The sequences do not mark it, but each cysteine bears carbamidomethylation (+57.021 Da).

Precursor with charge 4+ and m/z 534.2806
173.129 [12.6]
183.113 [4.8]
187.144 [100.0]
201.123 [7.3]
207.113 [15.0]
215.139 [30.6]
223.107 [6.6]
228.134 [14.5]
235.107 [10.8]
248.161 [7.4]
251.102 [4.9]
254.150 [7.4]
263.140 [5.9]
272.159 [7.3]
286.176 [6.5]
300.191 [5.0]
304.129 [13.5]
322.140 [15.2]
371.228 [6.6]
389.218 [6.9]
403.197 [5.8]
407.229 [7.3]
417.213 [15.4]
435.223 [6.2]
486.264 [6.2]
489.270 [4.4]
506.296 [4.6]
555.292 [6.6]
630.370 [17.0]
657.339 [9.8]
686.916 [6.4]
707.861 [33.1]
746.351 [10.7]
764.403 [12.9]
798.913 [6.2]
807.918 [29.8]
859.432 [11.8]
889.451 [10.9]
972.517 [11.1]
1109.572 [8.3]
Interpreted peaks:
- 248.161: y2 +TK
- 486.264: y4 +HT
- 746.351: y6 +ME
- 859.432: y7 +L
- 972.517: y8 +L
- 1109.572: y9 +H
- 555.292: y9++
- 657.339: y11++ +GF
- 707.861: y12++ +T
- 764.403: y13++ +I
- 807.918: y14++ +S
- 889.451: y15++ +Y
- 215.139: b2 +TL
- 286.176: b3 +A
- 798.913: y14-H2O++
- 187.144: a2
- 173.129: internal SI-CO
- 183.113: internal SI-H2O
- 201.123: internal SI
- 207.113: internal AY-CO
- 223.107: internal YS-CO
- 235.107: internal AY
- 251.102: internal YS
- 254.150: internal ITG-H2O
- 272.159: internal ITG
- 304.129: internal AYS-H2O
- 322.140: internal AYS
- 435.223: internal AYSI
Candidate peptides: {"TLAAYSITGFHLLMEHTTK": "secure, 99%"}
Formula: C97H152N24O28S | Calculated mass: 2133.0929 Da | Precursor error: +0.2 ppm | Share of listed intensity explained: 81% | Cleavages seen: 13 of 18 | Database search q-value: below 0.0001 | Source protein: Enoyl-[acyl-carrier-protein] reductase [NADH] FabI (fabI, O67505) | Protein positions: 194-212 | Protein's organism: Aquifex aeolicus | Neutral mass: 2133.093 Da

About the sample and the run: Species: Aquifex aeolicus. Experimental condition: strain: VF5; material: cells; medium: SME mineral medium with H2/CO2 and thiosulfate; time: late exponential phase; extract: soluble fraction. Digestion enzyme: trypsin. Fragmentation was carried out by HCD, with Q Exactive as the instrument.